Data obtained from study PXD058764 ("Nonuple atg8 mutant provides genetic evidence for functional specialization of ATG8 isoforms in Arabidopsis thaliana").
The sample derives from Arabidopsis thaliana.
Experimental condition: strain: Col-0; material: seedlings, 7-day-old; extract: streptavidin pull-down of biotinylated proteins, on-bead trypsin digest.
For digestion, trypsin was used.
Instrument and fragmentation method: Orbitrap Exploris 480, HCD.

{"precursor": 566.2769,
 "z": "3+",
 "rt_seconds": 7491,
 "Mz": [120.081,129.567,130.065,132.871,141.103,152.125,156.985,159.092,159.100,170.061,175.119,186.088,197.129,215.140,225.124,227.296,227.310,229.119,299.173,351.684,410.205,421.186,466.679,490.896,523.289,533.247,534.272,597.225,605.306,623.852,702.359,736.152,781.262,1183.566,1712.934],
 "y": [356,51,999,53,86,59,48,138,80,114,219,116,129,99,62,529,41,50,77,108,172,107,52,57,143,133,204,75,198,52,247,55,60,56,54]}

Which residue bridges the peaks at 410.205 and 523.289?
Observed 113.084, residue mass 113.084, matched to leucine or isoleucine (L/I).

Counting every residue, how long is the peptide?
Its length is 15 residues.

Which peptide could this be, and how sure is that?
#1 (pyro)-QLGQLLDEDPALMDR (prob. 99%)

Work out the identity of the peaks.
175.119 -> y1, 197.129 -> a2, 225.124 -> b2, 299.173 -> int(LGQ), 351.684 -> y6++, 410.205 -> b4, 421.186 -> y3, 523.289 -> b5, 534.272 -> y4, 605.306 -> y5, 702.359 -> y6

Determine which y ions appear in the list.
y1, y3, y4, y5 and y6.

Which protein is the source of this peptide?
Phragmoplastin DRP1E (DRP1E, Q9FNX5), residues 585 to 599 (other genes whose proteins hold it: 2).

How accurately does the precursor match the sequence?
Compared with the calculated m/z (566.2785), the error amounts to -2.9 ppm.